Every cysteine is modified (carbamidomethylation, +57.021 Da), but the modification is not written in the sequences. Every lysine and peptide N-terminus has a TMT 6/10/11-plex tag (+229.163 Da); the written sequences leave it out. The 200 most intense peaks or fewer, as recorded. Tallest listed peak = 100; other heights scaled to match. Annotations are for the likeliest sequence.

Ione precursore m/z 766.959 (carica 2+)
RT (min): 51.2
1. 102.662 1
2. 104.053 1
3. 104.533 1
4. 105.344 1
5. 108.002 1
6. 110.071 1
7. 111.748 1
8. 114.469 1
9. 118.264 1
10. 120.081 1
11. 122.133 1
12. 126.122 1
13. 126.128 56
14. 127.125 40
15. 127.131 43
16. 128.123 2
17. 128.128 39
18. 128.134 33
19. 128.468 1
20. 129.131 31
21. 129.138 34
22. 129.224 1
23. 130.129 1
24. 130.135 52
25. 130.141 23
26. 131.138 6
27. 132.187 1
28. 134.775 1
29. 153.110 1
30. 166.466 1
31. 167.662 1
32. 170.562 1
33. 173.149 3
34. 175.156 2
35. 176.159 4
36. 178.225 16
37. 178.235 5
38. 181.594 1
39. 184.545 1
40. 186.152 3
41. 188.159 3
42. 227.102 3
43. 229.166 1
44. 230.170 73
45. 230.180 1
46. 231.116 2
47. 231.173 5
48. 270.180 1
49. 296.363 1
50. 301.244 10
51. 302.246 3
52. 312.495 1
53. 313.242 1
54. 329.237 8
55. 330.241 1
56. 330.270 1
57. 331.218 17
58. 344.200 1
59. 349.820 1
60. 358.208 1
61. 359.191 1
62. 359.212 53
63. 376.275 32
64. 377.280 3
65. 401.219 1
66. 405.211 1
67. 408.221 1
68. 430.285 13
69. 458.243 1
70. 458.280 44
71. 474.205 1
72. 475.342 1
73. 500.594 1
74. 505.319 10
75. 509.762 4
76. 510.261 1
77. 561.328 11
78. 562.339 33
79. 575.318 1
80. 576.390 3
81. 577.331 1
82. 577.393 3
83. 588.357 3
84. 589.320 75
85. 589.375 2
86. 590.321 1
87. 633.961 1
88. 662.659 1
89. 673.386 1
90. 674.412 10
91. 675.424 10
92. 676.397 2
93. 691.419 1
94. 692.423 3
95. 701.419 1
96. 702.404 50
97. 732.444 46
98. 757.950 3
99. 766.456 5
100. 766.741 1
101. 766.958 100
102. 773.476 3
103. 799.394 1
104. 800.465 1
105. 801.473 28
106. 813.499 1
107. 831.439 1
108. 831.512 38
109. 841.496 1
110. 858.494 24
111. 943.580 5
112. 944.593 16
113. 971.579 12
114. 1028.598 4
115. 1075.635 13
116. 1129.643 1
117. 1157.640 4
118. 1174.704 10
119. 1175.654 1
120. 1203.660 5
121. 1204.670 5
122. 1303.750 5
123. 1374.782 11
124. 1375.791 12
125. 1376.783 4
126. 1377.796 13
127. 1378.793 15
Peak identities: 376.275 = y1, 505.319 = y2, 562.339 = y3, 675.424 = y4, 732.444 = y5, 831.512 = y6, 944.593 = y7, 1075.635 = y8, 1174.704 = y9, 359.212 = b1, 458.280 = b2, 589.320 = b3, 702.404 = b4, 801.473 = b5, 858.494 = b6, 971.579 = b7, 1028.598 = b8, 1157.640 = b9, 358.208 = y5-NH3++, 813.499 = y6-H2O, 331.218 = a1, 430.285 = a2, 561.328 = a3, 674.412 = a4, 773.476 = a5, 943.580 = a7, 1129.643 = a9, 757.950 = prec-H2O++, 766.958 = prec++, 231.116 = internal VM, 270.180 = internal IVG, 344.200 = internal VMI, 401.219 = internal MIVG, 104.053 = imm(M), 230.170 = tag ion, 126.122 = tag reporter, 126.128 = tag reporter, 127.125 = tag reporter, 127.131 = tag reporter, 128.123 = tag reporter, 128.128 = tag reporter, 128.134 = tag reporter, 129.131 = tag reporter, 129.138 = tag reporter, 130.129 = tag reporter, 130.135 = tag reporter, 130.141 = tag reporter, 131.138 = tag reporter, 231.173 = tag ion isotope, 377.280 = y1 isotope, 590.321 = b3 isotope
Sequence: EVMIVGIGEK, probability 99%
Mods: only the fixed ones; Molecular formula: C63[13C]8H123N13[15N]2O19S; Monoisotopic mass: 1531.9049 Da; Explained intensity: 85%; Backbone bonds with an ion: 9 of 9; Neutral mass: 1531.903 Da; Order not fixed by the main ion series: none

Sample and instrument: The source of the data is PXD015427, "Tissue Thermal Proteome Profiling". Sample source (organism): Rattus norvegicus. The digestion used trypsin. The mass spectrometer used was Q Exactive, with HCD as the fragmentation method.